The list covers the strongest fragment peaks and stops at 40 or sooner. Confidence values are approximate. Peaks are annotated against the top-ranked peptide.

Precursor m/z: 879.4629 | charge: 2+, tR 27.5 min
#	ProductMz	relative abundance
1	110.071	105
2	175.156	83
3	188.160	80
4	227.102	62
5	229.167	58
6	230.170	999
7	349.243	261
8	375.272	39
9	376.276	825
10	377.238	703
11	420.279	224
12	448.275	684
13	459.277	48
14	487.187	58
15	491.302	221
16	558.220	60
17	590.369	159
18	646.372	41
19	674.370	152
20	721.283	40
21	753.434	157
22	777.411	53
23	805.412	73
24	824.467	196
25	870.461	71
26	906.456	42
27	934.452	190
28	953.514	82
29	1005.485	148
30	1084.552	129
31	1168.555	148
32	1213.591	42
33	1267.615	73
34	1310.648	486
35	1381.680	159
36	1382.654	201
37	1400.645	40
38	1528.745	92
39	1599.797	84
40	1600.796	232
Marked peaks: 376.28 = y1+, 491.30 = y2+, 590.37 = y3+, 753.43 = y4+, 824.47 = y5+, 953.51 = y6+, 1084.55 = y7+, 1213.59 = y8+, 1310.65 = y9+, 1381.68 = y10+, 377.24 = b1+, 448.28 = b2+, 674.37 = b4+, 805.41 = b5+, 934.45 = b6+, 1005.49 = b7+, 1168.56 = b8+, 1267.62 = b9+, 1382.65 = b10+, 349.24 = a1+, 420.28 = a2+, 646.37 = a4+, 777.41 = a5+, 906.46 = a6+, 870.46 = precursor-H2O++, 227.10 = int. PE, 487.19 = int. PEME, 558.22 = int. PEMEA, 721.28 = int. PEMEAY, 230.17 = intact tag
Best hit: (tmt)-FAPEMEAYVDK(tmt)
ID confidence: very strong
Modifications: a TMT 6/10/11-plex tag on the N-terminus and a TMT 6/10/11-plex tag on K11
Formula: C75[13C]8H126N14[15N]2O23S
Calculated monoisotopic mass: 1756.9112 Da
Explained intensity: 89%
Cleavages seen: 10 of 10
Protein: MYB binding protein 1a (MYBBP1A, A0A8V1AI99)
Protein positions: 350-360
Organism: Gallus gallus
Stretches of unproven order: none

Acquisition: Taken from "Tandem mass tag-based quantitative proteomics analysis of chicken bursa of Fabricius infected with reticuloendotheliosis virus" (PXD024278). The sample originates from Gallus gallus. Sample conditions: strain: specific-pathogen-free chicken; material: bursa of Fabricius; fraction: 8. Digestion: trypsin. Acquisition: HCD on Q Exactive Plus.